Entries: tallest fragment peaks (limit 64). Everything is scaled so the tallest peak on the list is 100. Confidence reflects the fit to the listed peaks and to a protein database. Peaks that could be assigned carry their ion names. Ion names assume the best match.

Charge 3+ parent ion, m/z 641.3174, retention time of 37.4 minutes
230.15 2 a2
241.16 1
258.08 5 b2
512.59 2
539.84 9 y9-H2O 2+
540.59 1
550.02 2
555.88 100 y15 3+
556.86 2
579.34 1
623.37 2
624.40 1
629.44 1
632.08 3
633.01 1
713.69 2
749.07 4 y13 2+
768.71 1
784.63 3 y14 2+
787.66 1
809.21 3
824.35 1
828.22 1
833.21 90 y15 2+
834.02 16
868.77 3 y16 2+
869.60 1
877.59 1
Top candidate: WAPAAMTPFTEDEKISK
ID confidence: 90%
Chemical formula: C87H132N20O27S
Calculated monoisotopic mass: 1920.9292 Da
Mass error: +0.6 ppm
Cleavages seen: 4 of 16
From protein: Lactate utilization protein B (lutB, O07021)
Position in protein: 424-440
Organism: Bacillus subtilis
Residues whose order the peaks leave open: A5-K17

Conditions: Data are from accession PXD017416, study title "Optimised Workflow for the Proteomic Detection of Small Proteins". The sample is from Bacillus subtilis subsp. subtilis str. 168. The sample: strain: 168 trp+; material: cells (intracellular proteins); extract: Arg-C digest; method: LTQ Orbitrap Elite, CID. MS2 fragmentation method: CID. The fragment scans are low resolution (about ±0.5 m/z).